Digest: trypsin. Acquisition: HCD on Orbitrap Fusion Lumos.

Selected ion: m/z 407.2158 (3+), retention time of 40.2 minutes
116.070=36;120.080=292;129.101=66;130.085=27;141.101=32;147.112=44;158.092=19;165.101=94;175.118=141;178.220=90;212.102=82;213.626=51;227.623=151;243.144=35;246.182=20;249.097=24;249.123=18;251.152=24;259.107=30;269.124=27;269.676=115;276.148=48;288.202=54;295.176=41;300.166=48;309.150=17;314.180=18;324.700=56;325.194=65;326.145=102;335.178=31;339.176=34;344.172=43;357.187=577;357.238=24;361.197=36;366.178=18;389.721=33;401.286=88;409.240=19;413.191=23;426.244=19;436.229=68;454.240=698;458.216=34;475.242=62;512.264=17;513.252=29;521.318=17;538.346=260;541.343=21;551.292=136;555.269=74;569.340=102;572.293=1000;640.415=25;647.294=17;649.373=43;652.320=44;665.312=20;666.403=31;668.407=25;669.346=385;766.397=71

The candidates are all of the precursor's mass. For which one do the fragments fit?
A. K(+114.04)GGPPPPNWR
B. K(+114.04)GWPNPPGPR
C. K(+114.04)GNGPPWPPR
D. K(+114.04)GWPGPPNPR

The peptide is K(+114.04)GGPPPPNWR (A).

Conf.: 99%
Peak assignments: 158.092 y1-NH3; 175.118 y1; 212.102 PN internal; 227.623 b4++; 276.148 b5++; 300.166 b2; 335.178 y5++; 339.176 b3-H2O; 344.172 y2-NH3; 357.187 b3; 361.197 y2; 426.244 a4; 436.229 b4-H2O; 454.240 b4; 458.216 y3-NH3; 475.242 y3; 551.292 b5; 555.269 y4-NH3; 572.293 y4; 652.320 y5-NH3; 669.346 y5; 766.397 y6